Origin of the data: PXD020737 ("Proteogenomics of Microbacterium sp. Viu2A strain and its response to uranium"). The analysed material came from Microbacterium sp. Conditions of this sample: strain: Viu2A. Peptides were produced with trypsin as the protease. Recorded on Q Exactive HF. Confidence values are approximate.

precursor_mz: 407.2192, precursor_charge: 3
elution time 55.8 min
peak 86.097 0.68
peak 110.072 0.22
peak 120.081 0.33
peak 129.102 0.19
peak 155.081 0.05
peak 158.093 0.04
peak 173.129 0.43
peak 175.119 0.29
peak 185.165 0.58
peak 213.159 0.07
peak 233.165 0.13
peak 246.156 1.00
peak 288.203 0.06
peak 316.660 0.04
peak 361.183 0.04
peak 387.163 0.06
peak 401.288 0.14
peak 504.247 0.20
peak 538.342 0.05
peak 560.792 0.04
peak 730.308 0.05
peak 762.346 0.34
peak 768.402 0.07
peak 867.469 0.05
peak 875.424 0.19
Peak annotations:
  175.119 y1
  246.156 y2
  361.183 y3
  316.660 y5++
  504.247 y8++
  560.792 y9++
  213.159 b2
  158.093 y1-NH3
  730.308 y6-NH3
  185.165 a2
  387.163 int DRD
  86.097 immonium L/I
  120.081 immonium F
Candidate peptides:
  VLFLDRDDAR [99%]
Monoisotopic mass: 1218.6357 Da
Precursor mass error: +0.1 ppm
Share of listed intensity explained: 64%
Bonds covered: 6 of 9
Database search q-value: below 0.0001
Measured neutral mass: 1218.636 Da
Stretches of unproven order: F3-D5, R6-D7